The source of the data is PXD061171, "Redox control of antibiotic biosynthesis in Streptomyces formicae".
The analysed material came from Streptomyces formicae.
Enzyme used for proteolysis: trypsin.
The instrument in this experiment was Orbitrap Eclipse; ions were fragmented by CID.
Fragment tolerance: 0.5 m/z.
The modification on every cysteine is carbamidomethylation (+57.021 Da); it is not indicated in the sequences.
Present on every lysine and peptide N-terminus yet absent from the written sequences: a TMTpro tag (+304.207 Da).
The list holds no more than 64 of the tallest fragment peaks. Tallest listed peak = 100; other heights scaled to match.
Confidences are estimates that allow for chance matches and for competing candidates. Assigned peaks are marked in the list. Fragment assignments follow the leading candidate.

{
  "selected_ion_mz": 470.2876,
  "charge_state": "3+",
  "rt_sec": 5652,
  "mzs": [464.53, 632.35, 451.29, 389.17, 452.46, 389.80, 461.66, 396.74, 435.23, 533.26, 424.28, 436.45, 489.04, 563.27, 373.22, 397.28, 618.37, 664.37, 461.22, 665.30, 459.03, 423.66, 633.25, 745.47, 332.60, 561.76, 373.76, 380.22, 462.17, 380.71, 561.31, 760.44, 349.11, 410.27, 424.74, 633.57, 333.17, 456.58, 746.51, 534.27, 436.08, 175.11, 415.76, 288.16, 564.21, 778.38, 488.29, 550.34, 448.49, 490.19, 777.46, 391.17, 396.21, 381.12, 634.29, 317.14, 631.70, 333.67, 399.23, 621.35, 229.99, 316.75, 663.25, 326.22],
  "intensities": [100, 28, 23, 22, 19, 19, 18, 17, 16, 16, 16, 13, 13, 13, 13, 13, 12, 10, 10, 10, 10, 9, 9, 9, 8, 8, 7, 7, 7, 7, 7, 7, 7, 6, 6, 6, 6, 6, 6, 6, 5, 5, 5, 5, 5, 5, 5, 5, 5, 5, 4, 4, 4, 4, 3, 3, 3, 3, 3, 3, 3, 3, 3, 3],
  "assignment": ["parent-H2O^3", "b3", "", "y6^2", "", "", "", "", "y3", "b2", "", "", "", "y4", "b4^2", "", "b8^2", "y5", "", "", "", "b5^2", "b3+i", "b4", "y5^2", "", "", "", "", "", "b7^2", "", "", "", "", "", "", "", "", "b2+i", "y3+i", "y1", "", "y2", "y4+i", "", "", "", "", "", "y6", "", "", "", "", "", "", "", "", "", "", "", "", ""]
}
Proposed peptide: DLVLTQFLR (99%)
Elemental formula: C59[13C]7H110N14[15N]2O17
Calculated monoisotopic mass: 1407.8410 Da
Mass error: -0.0 ppm
Matched intensity: 47%
Bond coverage: 7 of 8
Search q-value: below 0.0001
Source protein: Secreted protein (KY5_0992, A0A291Q2L7)
Protein positions: 258-266
Species: Streptomyces formicae
Precursor neutral mass: 1407.841 Da
Stretches of unproven order: D1-L2